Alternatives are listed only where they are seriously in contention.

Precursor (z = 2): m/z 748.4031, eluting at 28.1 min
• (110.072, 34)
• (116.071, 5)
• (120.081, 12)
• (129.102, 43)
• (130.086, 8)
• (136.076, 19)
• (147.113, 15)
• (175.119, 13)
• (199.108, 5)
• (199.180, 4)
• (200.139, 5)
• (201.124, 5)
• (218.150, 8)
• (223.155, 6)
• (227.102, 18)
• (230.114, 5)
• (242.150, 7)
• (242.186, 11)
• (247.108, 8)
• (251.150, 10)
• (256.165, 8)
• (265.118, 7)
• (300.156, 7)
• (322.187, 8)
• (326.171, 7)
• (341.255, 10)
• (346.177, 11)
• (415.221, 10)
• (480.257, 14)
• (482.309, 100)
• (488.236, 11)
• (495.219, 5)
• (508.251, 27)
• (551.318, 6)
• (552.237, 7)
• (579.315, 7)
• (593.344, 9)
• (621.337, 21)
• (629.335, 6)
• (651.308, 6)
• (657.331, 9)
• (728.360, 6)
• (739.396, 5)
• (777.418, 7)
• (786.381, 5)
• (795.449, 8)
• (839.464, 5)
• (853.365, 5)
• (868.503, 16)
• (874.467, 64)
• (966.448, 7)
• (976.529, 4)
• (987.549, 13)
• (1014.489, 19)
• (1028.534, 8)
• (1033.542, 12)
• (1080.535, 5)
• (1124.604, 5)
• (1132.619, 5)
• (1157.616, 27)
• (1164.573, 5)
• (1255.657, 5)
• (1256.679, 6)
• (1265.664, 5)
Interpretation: YTVVGHELDPPIR
Chance of being right: 0.90
Modified residues: none; Formula: C68H106N18O20; Mass error: +5.7 ppm; Bond coverage: 8 of 12; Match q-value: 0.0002; Order not shown by the fragments: Y1-T2, L8-D9, P10-I12
Peak labels:
immonium H 110.072
immonium Y 136.076
y_1 175.119
b_2-H2O 247.108
internal VVG 256.165
b_2 265.118
internal LDP 326.171
b_3-H2O 346.177
y_8-NH3++ 480.257
y_4 482.309
internal HELD 495.219
b_6 657.331
parent-H2O++ 739.396
b_7 786.381
y_7 839.464
y_8 976.529
b_9 1014.489
y_9 1033.542
y_10 1132.619

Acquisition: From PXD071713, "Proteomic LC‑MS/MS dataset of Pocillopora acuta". The sample analysed here came from Pocillopora acuta. For digestion, trypsin was used. Peptides were fragmented with HCD and the spectra were recorded on Q Exactive HF.